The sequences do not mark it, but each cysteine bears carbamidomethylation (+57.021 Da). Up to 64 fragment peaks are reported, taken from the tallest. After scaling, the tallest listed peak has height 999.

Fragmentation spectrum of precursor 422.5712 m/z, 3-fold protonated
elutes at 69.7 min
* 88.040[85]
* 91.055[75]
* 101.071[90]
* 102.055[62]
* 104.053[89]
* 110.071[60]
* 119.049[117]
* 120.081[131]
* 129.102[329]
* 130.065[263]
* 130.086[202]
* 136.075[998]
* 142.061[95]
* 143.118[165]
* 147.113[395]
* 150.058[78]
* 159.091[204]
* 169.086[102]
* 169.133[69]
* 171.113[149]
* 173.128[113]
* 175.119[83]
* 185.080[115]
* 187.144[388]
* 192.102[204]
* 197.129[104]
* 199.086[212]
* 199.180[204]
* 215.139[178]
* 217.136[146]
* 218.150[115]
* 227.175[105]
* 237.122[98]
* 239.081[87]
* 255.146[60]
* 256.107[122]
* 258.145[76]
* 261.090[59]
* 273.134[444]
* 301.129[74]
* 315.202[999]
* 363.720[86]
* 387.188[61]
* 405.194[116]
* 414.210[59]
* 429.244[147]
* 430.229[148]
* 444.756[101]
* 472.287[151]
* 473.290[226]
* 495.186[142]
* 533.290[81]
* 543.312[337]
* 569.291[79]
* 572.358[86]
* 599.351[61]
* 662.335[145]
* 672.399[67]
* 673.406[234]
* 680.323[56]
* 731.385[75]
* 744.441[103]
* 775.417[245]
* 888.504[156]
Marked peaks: y1 +K (147.113) | y3 +EE (405.194) | y4 +K (533.290) | y5 +E (662.335) | y6 +L (775.417) | y7 +L (888.504) | y7++ (444.756) | y1-H2O (129.102) | y1-NH3 (130.086) | y2-H2O (258.145) | y3-H2O (387.188) | y9-NH3++ (543.312) | a2 (237.122) | imm. E (102.055) | imm. Y (136.075)
Call: YTLLLEKEEK - 99%
Formula: C58H96N12O19 | Theoretical neutral mass: 1264.6915 Da | Matched intensity: 32% | Backbone bonds with an ion: 6 of 9 | Protein: Nucleolar protein 11 (Nol11, Q8BJW5) | Protein positions: 192-201 | Species: Mus musculus | Neutral mass: 1264.692 Da

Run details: This sample is of Mus musculus origin. Anti-Anks3 immunoprecipitation with Protein G magnetic beads; SDS-PAGE, 75 kDa band excised, in-gel reduction, alkylation and trypsin digestion; nanoACQUITY C18 nanoLC, Orbitrap HCD MS/MS, label-free quantitation, triplicate injections. Sample details: strain: Pkd1 flox/flox; Pax8rtTA; TetOCre; material: primary kidney cell culture; extract: anti-Anks3 immunoprecipitate, 75 kDa gel band. Protease: trypsin. What were the spectra measured on? Q Exactive Plus.